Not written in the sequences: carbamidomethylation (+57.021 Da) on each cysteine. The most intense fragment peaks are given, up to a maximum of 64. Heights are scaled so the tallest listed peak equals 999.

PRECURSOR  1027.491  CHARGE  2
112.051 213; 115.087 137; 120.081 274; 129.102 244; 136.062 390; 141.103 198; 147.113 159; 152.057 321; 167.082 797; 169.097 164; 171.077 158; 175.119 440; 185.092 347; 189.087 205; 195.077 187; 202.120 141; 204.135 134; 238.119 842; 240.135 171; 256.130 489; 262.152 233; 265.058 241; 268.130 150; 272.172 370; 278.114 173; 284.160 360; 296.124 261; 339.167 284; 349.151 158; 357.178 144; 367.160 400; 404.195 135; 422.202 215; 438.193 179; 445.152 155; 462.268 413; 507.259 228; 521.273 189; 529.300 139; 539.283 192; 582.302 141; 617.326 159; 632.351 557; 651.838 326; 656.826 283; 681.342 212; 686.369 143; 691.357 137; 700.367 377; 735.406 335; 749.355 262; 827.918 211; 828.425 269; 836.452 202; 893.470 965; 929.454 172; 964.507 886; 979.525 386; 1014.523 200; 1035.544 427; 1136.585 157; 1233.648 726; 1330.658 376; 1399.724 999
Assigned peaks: 175.12 [y1 +R] | 262.15 [y2 +S] | 462.27 [y4 +SL] | 735.41 [y7 +SSV] | 836.45 [y8 +T] | 893.47 [y9 +G] | 964.51 [y10 +A] | 1035.54 [y11 +A] | 1136.59 [y12 +T] | 1233.65 [y13 +P] | 617.33 [y13(2+)] | 749.36 [y15(2+) +PS[+79.9663]] | 189.09 [b2 +TS] | 651.84 [y14-H3PO4(2+)] | 1399.72 [y15-H3PO4] | 700.37 [y15-H3PO4(2+)] | 827.92 [y18-H3PO4(2+)] | 171.08 [b2-H2O] | 284.16 [b3-H2O] | 539.28 [b6-H2O] | 141.10 [internal AP-CO] | 167.08 [internal PS-H2O] | 169.10 [internal AP] | 185.09 [internal PS] | 238.12 [internal PSA-H2O] | 256.13 [internal PSA] | 265.06 [internal PS[+79.9663]] | 828.43 [y18-H3PO4(2+) isotope]
Possible sequences:
1. TSLPSAPS[+79.9663]PTAAGTSSVSLSR (99%)
Formula: C82H141N24O35P
Calculated mass: 2052.9729 Da
Matched intensity: 58%
Backbone bonds with an ion: 12 of 20
From protein: Universal stress protein family domain-containing protein (NCU00004, Q7RYA1)
Measured neutral mass: 2052.967 Da
Order not shown by the fragments: T1-S2, L3-A6, P7-S8, S15-V17, S18-L19

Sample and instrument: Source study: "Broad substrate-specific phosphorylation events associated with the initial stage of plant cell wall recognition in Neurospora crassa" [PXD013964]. organism=Neurospora crassa. Experimental condition: strain: FGSC 2489; genotype: wild type; medium: Vogel's salts, pre-grown on 2% sucrose; treatment: D-glucose; dose: 2 mM; time: 2 minute; extract: IMAC phosphopeptide enrichment. Enzyme used for proteolysis: trypsin. The data come from Q Exactive.